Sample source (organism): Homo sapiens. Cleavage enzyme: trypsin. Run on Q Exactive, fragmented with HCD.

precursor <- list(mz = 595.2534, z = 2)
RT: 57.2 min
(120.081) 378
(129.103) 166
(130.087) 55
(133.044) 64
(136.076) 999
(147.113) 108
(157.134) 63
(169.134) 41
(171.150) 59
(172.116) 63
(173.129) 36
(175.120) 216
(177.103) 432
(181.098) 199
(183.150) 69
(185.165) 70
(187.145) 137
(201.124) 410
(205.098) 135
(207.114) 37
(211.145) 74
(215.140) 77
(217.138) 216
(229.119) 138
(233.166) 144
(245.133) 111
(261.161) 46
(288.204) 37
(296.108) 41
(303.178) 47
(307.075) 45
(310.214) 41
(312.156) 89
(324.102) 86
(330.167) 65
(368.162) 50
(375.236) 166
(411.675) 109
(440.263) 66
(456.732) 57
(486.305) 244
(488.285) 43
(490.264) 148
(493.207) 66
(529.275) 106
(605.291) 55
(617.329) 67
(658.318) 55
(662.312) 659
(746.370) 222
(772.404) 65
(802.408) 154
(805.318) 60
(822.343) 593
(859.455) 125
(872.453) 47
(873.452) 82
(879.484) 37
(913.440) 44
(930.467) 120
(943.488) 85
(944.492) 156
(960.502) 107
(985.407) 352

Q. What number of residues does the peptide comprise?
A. Number of residues: 10.

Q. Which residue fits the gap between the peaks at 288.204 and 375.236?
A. Taking the difference yields 87.032, in agreement with serine (S), residue mass 87.032.

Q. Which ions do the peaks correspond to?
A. 120.081 imm(F) | 133.044 imm(C(cam)) | 136.076 imm(Y) | 173.129 internal SI-CO | 175.120 y1+ | 177.103 a2+ | 201.124 internal SI | 205.098 b2+ | 288.204 y2+ | 296.108 internal YC[Carbamidomethyl]-CO | 324.102 internal YC[Carbamidomethyl] | 368.162 b3+ | 375.236 y3+ | 411.675 y7++ | 490.264 y4+ | 493.207 y8++ | 605.291 y5+ | 662.312 y6+ | 805.318 y7-NH3+ | 822.343 y7+ | 985.407 y8+

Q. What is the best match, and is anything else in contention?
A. {"GFYC[Carbamidomethyl]GDDSIR": "99%"}

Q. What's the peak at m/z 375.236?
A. m/z 375.236 represents y3+, namely the last 3 residues (SIR), charge 1+.

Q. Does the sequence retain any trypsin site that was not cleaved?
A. The peptide contains none.